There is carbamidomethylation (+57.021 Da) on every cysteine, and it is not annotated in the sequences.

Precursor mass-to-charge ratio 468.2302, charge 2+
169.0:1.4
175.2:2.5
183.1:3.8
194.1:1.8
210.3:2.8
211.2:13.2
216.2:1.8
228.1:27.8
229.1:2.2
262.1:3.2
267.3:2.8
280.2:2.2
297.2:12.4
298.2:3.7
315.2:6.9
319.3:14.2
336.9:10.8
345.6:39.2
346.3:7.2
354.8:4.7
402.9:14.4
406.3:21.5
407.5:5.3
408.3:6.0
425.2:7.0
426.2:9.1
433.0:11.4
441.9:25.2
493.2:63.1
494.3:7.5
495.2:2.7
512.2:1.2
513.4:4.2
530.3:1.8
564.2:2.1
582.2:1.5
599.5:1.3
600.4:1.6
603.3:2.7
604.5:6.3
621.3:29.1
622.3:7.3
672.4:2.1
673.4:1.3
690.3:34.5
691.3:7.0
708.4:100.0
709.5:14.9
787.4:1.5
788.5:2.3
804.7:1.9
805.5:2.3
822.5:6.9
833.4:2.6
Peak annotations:
175.2 → y1 +R
262.1 → y2 +S
319.3 → y3 +G
406.3 → y4 +S
493.2 → y5 +S
621.3 → y6 +Q
708.4 → y7 +S
354.8 → y7²⁺
822.5 → y8 +N
228.1 → b2 +LN
315.2 → b3 +S
530.3 → b5 +QS
603.3 → y6-H2O
690.3 → y7-H2O
402.9 → y8-H2O²⁺
211.2 → b2-NH3
297.2 → b3-H2O
426.2 → b4-NH3
513.4 → b5-NH3
494.3 → y5 isotope
622.3 → y6 isotope
709.5 → y7 isotope
Candidates, best first:
* LNSQSSGSR, probability 0.99
Chemical formula: C35H62N14O16 | Precursor error: -1.0 ppm | Share of listed intensity explained: 70% | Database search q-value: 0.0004 | Protein: Ribonuclease R (rnr, O32231) | Precursor neutral mass: 934.446 Da

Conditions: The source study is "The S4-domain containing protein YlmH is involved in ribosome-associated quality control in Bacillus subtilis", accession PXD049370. The sample is from Bacillus subtilis subsp. subtilis str. 168. Sample conditions: strain: 168; material: cells; medium: LB; extract: anti-FLAG affinity pull-down, in-gel tryptic digest. Proteins were cut into peptides with trypsin. Measurements were performed with Q Exactive Plus as the instrument. Fragment m/z values are accurate only to about 0.5.